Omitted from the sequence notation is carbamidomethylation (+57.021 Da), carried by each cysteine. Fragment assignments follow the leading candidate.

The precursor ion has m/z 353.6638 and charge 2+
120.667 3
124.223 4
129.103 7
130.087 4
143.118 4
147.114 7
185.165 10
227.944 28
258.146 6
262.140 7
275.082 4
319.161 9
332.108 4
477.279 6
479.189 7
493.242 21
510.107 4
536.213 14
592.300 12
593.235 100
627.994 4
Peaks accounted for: 129.10 = y1-H2O; 130.09 = y1-NH3; 143.12 = a2; 147.11 = y1; 262.14 = y2; 275.08 = int(GGC); 319.16 = y3; 479.19 = y4; 536.21 = y5; 593.24 = y6
Candidate: LGGCGDK (confidence 99%)
Chemical formula: C27H47N9O11S
Monoisotopic mass: 705.3116 Da
Precursor error: +2.1 ppm
Matched intensity: 62%
Observed mass: 705.313 Da
Peptide ends: one end was not made by the enzyme

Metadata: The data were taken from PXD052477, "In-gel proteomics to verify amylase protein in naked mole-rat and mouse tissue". Organisms in this study: Mus musculus and Heterocephalus glaber. Tissue homogenized in RIPA, SDS-PAGE, gel bands (22-65 kDa) excised, reduced, alkylated, trypsin digested, StageTip cleanup; nanoLC C18 on Orbitrap Exploris 480 with FAIMS (-40/-60 V), DDA top 12. Sample details: extract: in-gel tryptic digest. Proteins were cut into peptides with trypsin. Fragmentation by HCD; spectra measured on Orbitrap Exploris 480.